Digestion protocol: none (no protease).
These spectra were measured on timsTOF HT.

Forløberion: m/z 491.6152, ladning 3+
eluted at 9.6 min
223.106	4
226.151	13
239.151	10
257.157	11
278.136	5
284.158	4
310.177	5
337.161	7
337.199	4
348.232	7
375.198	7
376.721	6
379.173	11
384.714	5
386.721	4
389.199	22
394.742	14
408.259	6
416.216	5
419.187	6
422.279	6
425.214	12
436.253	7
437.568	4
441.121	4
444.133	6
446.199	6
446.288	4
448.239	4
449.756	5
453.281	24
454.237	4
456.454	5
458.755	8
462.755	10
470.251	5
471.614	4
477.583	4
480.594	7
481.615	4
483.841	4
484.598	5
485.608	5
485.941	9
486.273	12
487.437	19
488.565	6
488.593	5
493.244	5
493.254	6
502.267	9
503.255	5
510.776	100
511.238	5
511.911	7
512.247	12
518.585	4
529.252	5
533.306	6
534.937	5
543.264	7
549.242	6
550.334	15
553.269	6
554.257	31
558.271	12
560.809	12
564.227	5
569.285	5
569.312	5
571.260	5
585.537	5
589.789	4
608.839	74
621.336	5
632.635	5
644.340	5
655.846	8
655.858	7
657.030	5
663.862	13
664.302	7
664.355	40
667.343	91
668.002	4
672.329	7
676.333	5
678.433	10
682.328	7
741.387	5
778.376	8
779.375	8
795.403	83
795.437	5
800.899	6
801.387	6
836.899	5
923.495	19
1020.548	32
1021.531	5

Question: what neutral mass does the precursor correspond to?
Result 1471.824 Da; calc: (m/z − 1.00728) × 3.

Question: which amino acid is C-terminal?
Serine, S.

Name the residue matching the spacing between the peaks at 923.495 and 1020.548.
The match is proline (P): gap 97.053, residue mass 97.053.

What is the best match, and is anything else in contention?
KQPVPKQIERYS (0.99)

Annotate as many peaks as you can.
y8^2 510.776 | y5 667.343 | y6 795.403 | y10^2 608.839 | y11-NH3^2 664.355 | y8 1020.548 | y4 554.257 | b4 453.281 | y6-H2O^2 389.199 | y7 923.495 | b5 550.334 | b7-H2O^2 394.742 | y11-H2O^2 663.862 | y3 425.214 | precursor-NH3^3 13C 486.273 | b2 257.157 | b2-H2O 239.151 | b6 678.433 | precursor-NH3^3 485.941 | y8-NH3^2 502.267 | y6-NH3 778.376 | b4-NH3 436.253 | b5-NH3 533.306 | PVPK internal 422.279 | precursor-H2O^3 485.608